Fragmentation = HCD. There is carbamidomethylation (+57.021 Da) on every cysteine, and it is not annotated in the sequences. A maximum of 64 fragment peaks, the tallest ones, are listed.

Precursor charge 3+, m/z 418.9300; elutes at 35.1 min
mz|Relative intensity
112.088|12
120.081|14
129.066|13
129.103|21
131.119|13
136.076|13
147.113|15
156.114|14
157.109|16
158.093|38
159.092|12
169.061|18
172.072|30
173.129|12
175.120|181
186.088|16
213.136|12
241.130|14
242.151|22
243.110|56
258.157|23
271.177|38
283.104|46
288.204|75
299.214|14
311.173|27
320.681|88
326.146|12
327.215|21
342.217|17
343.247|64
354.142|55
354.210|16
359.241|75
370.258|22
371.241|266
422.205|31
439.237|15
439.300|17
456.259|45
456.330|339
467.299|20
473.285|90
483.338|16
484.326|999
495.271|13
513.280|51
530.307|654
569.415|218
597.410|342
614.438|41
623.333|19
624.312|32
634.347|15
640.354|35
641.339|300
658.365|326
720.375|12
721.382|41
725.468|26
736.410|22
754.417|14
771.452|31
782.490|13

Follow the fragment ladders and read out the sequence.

The precursor's neutral mass is 1253.768 Da, given m/z 418.9300 and charge 3+.

Stepping through the y ions from the C-terminus, beginning from water plus a proton (19.018):
y1 175.120: +156.102 = R
y2 288.204: +113.084 = L/I
y3 359.241: +71.037 = A
y4 473.285: +114.044 = N
y5 530.307: +57.022 = G
y6 658.365: +128.058 = Q
y7 771.452: +113.087 = L/I
The whole peptide (MH+) lies 483.32 above the last y ion, matching an unresolved gap

b ladder from the N-terminus, baseline proton = 1.007:
b2 258.157: +257.150 = tentatively E + K, or R + T, order unknown
b3 371.241: +113.084 = L/I
b4 484.326: +113.085 = L/I
b5 597.410: +113.084 = L/I
b6 725.468: +128.058 = Q
b7 782.490: +57.022 = G

Reading, N- to C-terminus: <257.150>LLLQGNALR (unresolved stretches are given as masses). Each L may be isoleucine.

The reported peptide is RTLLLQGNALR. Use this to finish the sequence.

257.150 Da is RT, whose residues add up to 257.149.
Its calculated mass is 1253.757 Da, and the precursor gives 1253.768.

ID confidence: confident, 99%
Annotation: imm. R-17 at 112.09 | y1-18 at 157.11 | y1-17 at 158.09 | GN internal at 172.07 | y1 at 175.12 | QG internal at 186.09 | b2-17 at 241.13 | LQ internal at 242.15 | GNA internal at 243.11 | b2 at 258.16 | y2-17 at 271.18 | y2 at 288.20 | y3-17 at 342.22 | a3 at 343.25 | y3 at 359.24 | b3 at 371.24 | y4-17 at 456.26 | a4 at 456.33 | b4-17 at 467.30 | y4 at 473.29 | b4 at 484.33 | y5-17 at 513.28 | y5 at 530.31 | a5 at 569.42 | b5 at 597.41 | y6-17 at 641.34 | y6 at 658.37 | b6 at 725.47 | y7-17 at 754.42 | y7 at 771.45 | b7 at 782.49